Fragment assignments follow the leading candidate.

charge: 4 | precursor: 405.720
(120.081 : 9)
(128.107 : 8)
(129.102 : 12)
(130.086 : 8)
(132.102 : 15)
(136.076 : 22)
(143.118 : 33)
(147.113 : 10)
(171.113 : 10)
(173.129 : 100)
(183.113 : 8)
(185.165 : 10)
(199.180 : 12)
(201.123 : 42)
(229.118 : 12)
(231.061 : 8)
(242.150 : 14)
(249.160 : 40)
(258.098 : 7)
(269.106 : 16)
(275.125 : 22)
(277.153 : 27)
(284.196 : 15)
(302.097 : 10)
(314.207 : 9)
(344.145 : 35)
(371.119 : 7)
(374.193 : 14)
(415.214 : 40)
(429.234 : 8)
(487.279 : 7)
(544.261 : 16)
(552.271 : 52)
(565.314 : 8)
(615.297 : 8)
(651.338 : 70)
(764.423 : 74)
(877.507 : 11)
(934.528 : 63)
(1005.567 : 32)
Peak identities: {"y1": 147.113, "y3": 415.214, "y4": 552.271, "y5": 651.338, "y6": 764.423, "y7": 877.507, "y8": 934.528, "y9": 1005.567, "b2": 201.123, "b3": 314.207, "b4": 429.234, "b5": 544.261, "b6": 615.297, "y1-H2O": 129.102, "y1-NH3": 130.086, "b2-H2O": 183.113, "a2": 173.129, "internal-GL-CO": 143.118, "internal-GL": 171.113, "internal-LD": 229.118, "internal-DD": 231.061, "internal-AGL": 242.150, "internal-HM": 269.106, "internal-HH": 275.125, "internal-GLI": 284.196, "internal-DDA": 302.097, "internal-LDD": 344.145, "internal-VHH": 374.193, "internal-IVHH": 487.279}
Assignment: SILDDAAGLIVHHMK
Estimated probability: 99%
Elemental formula: C71H118N20O21S; Calculated mass: 1618.8501 Da; Backbone bonds with an ion: 12 of 14; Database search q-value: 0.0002; Protein match: Paired amphipathic helix protein Sin3a (NEMVEDRAFT_v1g104010, A7S4D8); Species: Nematostella vectensis; Neutral mass: 1618.851 Da; Order not fixed by the main ion series: S1-I2, H13-M14

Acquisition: The sample was taken from Nematostella vectensis. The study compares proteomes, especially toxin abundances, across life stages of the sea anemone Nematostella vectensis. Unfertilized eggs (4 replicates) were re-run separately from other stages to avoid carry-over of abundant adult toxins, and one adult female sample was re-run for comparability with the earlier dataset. For digestion, trypsin was used. Instrument = Q Exactive. Note that fragments of known charge are reported as if singly charged.